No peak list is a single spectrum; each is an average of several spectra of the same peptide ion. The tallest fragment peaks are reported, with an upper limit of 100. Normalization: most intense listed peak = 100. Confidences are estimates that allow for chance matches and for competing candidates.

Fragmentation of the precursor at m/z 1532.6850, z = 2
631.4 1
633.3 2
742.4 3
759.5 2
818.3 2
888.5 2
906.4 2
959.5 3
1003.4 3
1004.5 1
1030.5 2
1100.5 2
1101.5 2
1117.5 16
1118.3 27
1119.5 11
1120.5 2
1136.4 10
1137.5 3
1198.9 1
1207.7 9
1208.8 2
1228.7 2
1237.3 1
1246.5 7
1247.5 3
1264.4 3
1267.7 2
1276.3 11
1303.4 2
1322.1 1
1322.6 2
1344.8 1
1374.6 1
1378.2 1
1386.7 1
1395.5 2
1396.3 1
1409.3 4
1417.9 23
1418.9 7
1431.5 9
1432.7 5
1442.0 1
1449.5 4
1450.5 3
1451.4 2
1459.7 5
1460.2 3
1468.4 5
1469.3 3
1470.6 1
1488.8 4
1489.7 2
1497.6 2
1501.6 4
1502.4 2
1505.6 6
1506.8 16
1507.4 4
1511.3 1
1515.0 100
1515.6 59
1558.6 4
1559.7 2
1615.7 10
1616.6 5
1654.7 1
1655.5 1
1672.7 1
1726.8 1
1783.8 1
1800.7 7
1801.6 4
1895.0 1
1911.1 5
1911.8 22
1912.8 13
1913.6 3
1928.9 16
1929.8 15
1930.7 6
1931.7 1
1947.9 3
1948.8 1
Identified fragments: 633.3: b5-H2O, 742.4: y7-NH3, 818.3: b7-H2O, 959.5: y9, 1003.4: b9-H2O, 1030.5: y10, 1100.5: y11-NH3, 1101.5: y11-NH3 isotope, 1117.5: y11, 1118.3: b10-H2O, 1136.4: b10, 1137.5: b10 isotope, 1207.7: y24²⁺, 1264.4: b11, 1276.3: y25²⁺, 1374.6: y13, 1417.9: y27²⁺, 1431.5: b13-H2O, 1432.7: b13-H2O isotope, 1449.5: b13, 1450.5: b13 isotope, 1558.6: y15, 1559.7: y15 isotope, 1615.7: y16, 1616.6: y16 isotope, 1911.8: y19-NH3, 1912.8: y19-NH3 isotope, 1928.9: y19, 1947.9: b18, 1948.8: b18 isotope
Match: ETPWHGQGQDQGQGPSQESAAEQGAVEKQ, probability 0.99
Theoretical neutral mass: 3063.3554 Da
Intensity explained: 40%
Bond coverage: 11 of 28
Residues whose order the peaks leave open: E1-T2, P3-W4, G6-D10, G12-Q13, P15-S16, Q17-E18, A21-Q29

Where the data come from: This one is from Rattus norvegicus. Peptides were fragmented with CID. Low-resolution MS/MS; allow 0.5 m/z on fragment masses.